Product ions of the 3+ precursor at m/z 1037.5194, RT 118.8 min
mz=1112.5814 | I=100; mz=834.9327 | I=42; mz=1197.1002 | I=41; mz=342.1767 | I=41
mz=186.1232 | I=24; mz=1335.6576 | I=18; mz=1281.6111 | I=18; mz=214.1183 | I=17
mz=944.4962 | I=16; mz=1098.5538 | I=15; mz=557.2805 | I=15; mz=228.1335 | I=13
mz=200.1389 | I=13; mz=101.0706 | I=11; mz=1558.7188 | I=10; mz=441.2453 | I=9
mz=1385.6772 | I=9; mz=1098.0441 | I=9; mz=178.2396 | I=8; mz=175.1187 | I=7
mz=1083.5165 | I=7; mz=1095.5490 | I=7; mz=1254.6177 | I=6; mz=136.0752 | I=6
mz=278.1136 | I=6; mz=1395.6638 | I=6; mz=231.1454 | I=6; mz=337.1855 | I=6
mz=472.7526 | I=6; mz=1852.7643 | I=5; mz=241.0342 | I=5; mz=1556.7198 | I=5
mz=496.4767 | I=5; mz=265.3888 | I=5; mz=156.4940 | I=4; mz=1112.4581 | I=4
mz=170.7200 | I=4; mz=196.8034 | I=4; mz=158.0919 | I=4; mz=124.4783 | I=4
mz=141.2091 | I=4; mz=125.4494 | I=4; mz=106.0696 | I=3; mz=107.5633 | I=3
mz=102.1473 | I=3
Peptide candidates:
#1 NVQVYNPTPNSLDVRWDPAPGPVQQYR, highly likely
Elemental formula: C139H208N40O42; Calculated mass: 3109.5370 Da; Precursor mass error: -0.2 ppm; Bonds covered: 9 of 26; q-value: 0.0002; From protein: Collagen type XII alpha 1 chain (COL12A1, A0ABI7XGY5); Taxon: Felis catus
Annotation: y1 +R = 175.12 | y8 = 944.50 | y8(2+) = 472.75 | y10 +PA = 1112.58 | y14(2+) = 834.93 | y19(2+) = 1098.04 | y21(2+) +PT = 1197.10 | y23(2+) +YN = 1335.66 | b2 +NV = 214.12 | b3 +Q = 342.18 | b4 +V = 441.25 | y1-NH3 = 158.09 | y10-NH3 = 1095.55 | a2 = 186.12 | internal VQ-CO = 200.14 | internal VQ = 228.13 | internal YN = 278.11 | internal DVRW = 557.28 | imm Q = 101.07 | imm Y = 136.08 | y19(2+) M+1 = 1098.55

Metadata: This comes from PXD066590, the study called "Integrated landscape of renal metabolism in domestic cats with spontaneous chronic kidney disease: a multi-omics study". Material from Felis catus was analysed. Protease for the digest: trypsin. Tandem mass spectra were obtained on Orbitrap Fusion Lumos.